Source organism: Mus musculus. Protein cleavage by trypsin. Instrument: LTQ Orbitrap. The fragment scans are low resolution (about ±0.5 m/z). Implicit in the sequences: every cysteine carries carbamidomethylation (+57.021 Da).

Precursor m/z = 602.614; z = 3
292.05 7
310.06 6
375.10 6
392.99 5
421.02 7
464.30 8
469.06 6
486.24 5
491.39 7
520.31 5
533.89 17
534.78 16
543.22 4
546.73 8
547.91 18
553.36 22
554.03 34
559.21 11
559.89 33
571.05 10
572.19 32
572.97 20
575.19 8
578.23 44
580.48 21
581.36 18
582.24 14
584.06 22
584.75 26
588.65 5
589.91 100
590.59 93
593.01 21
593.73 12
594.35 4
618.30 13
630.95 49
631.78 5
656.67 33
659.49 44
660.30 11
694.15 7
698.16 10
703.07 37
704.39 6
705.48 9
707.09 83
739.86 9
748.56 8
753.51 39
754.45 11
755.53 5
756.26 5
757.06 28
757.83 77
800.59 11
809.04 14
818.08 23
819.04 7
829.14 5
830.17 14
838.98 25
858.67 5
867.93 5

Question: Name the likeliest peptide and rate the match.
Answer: AGYTTDESSSSSLHTTR(+6)
Confidence: 0.99

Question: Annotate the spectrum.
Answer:
ion	m/z
y4	520.31
y12^2	656.67
y13^2	707.09
y14^2	757.83
y16^2	867.93
b3	292.05
b4-18	375.10
b12-18^2	578.23